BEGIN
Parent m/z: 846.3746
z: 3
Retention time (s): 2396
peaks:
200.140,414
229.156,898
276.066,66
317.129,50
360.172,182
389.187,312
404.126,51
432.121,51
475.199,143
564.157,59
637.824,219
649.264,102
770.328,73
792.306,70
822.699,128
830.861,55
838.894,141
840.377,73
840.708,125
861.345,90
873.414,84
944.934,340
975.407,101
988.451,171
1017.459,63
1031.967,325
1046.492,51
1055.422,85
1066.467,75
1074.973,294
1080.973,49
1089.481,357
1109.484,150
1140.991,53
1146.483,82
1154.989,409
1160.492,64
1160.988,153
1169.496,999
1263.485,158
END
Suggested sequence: AKC[Carbamidomethyl]DSSPDSAEDVRKVC[Carbamidomethyl]QDC[Carbamidomethyl]PL (99%)
Chemical formula: C100H165N31O40S3
Theoretical neutral mass: 2536.0992 Da
Error: +1.1 ppm
Matched intensity: 91%
Measured neutral mass: 2536.102 Da
Matched peaks: b2 200.140, y2 229.156, int C[Carbamidomethyl]D 276.066, b3 360.172, y3 389.187, int C[Carbamidomethyl]QD 404.126, b4 475.199, int C[Carbamidomethyl]QDC[Carbamidomethyl] 564.157, y10^2 637.824, b6 649.264, y6 792.306, y21^3 822.699, y14^2 838.894, p-H2O^3 840.377, p-NH3^3 840.708, b8 861.345, b16^2 873.414, y16^2 944.934, y17^2 988.451, b18^2 1017.459, y18^2 1031.967, b19-NH3^2 1066.467, b19^2 1074.973, y19-NH3^2 1080.973, y19^2 1089.481, b20-NH3^2 1146.483, b20^2 1154.989, y20-H2O^2 1160.492, y20-NH3^2 1160.988, y20^2 1169.496, b12 1263.485

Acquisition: The sample derives from Homo sapiens. The sample: method: Orbitrap Fusion Lumos, chymotrypsin digest, EThcD. The enzyme used for digestion was chymotrypsin. Fragmentation was carried out by HCD.